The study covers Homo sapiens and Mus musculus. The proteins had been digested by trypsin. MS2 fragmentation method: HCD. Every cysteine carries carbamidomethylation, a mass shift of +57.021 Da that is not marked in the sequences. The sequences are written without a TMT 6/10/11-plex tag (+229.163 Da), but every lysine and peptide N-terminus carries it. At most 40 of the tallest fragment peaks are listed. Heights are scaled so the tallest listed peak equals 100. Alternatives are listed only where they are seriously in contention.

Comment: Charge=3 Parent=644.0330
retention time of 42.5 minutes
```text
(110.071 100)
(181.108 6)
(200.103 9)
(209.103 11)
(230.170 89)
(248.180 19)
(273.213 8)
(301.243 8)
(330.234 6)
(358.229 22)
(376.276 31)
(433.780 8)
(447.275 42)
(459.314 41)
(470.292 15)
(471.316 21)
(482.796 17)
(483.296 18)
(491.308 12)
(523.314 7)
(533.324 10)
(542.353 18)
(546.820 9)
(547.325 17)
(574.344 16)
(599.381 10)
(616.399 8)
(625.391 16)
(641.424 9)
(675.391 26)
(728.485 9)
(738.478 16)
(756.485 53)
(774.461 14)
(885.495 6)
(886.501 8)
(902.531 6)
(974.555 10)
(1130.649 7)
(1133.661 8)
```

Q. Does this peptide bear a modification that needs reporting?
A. Yes. Mods: oxidation on M12.

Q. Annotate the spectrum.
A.
376.276: y(1)
523.314: y(2)
358.229: b(1)
471.316: b(2)
542.353: b(3)
756.485: b(5)
447.275: b(6)²⁺
482.796: b(7)²⁺
546.820: b(8)²⁺
459.314: y(2)-CH4SO
574.344: y(3)-CH4SO
675.391: y(4)-CH4SO
774.461: y(5)-CH4SO
625.391: b(4)-H2O
738.478: b(5)-H2O
330.234: a(1)
728.485: a(5)
181.108: int(HA-CO)
200.103: int(AQ)
209.103: int(HA)
110.071: Imm-H
230.170: intact tag
483.296: b(7)²⁺+i

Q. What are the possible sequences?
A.
- QIATLHAQVTDM[+15.9949]K (99%)

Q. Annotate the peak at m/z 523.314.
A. The ion at m/z 523.314 is y(2), corresponding to the last 2 residues (MK), charge 1+.

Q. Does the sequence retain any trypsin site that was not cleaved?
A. No missed cleavages.